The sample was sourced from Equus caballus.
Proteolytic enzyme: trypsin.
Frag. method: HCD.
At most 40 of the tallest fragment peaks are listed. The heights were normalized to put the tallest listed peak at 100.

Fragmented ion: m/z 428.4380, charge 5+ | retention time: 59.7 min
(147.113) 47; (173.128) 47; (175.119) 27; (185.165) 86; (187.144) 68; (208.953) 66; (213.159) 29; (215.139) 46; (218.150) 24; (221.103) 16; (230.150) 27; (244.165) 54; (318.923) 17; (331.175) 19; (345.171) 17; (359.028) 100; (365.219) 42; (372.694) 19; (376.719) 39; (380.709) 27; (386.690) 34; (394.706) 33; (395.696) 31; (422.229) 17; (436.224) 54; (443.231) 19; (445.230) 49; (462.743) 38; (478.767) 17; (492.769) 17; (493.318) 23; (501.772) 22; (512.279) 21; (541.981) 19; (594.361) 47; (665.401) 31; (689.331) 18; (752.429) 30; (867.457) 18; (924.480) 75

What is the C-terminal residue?
K, lysine.

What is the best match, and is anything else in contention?
VLEHTAHTLLVGDSATKFAK (99%)

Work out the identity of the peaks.
y1 at 147.11; a2 at 185.17; internal TL-CO at 187.14; b2 at 213.16; internal TL at 215.14; y2 at 218.15; internal TK at 230.15; y3 at 365.22; y7++ at 376.72; b7++ at 394.71; b8-H2O++ at 436.22; b8++ at 445.23; y9++ at 462.74; b9-H2O++ at 492.77; y4 at 493.32; b9++ at 501.77; y10++ at 512.28; y5 at 594.36; y6 at 665.40; y7 at 752.43; y8 at 867.46; y9 at 924.48

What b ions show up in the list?
b2, b7, b8 and b9.

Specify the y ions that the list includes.
y1, y2, y3, y4, y5, y6, y7, y8, y9 and y10.